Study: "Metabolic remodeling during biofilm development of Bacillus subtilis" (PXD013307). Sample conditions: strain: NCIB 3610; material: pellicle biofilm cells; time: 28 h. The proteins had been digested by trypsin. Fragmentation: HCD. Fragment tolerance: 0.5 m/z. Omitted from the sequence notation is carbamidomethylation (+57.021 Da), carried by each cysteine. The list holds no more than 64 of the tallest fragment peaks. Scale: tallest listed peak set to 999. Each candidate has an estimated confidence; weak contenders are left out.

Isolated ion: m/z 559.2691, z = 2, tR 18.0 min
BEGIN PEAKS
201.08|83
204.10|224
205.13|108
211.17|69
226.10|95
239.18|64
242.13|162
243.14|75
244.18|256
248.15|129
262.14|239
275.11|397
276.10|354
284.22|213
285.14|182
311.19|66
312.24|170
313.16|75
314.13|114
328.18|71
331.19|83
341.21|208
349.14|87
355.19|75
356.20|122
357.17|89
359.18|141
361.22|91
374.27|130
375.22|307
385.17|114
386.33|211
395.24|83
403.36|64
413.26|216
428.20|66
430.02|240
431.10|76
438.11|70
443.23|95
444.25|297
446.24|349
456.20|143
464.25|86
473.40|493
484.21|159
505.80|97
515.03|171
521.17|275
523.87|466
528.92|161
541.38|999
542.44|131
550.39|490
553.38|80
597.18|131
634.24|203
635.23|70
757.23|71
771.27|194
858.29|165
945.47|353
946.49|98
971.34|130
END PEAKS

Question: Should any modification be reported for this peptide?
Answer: No, nothing to report.

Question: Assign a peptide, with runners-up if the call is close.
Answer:
* ATSSHICVDK - firm

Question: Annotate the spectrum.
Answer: b3-18 at 242.13; y2 at 262.14; y3 at 361.22; y6^2+ at 386.33; y8^2+ at 473.40; b5 at 484.21; y4 at 521.17; y9^2+ at 523.87; precursor-18^2+ at 550.39; b6 at 597.18; y5 at 634.24; y5 isotope at 635.23; b7 at 757.23; y6 at 771.27; y7 at 858.29; y8 at 945.47; y8 isotope at 946.49; b9 at 971.34